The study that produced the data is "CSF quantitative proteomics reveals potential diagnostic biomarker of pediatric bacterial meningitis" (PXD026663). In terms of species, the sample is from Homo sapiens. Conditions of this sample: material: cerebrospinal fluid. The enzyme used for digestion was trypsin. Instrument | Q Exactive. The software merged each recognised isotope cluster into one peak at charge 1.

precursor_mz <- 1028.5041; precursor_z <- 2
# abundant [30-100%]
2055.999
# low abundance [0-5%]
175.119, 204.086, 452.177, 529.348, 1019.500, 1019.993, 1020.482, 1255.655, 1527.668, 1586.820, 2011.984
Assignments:
mz,ion
175.119,y1
529.348,y5
1586.820,y13
1527.668,b12
1255.655,y11-17
452.177,b4-18
1019.500,parent-18^2+
1019.993,parent-17^2+
2055.999,parent
Assignment: [-17.0265]-QQTEWQSGQRWELALGR (prob. 0.60)
Observed mass: 2054.994 Da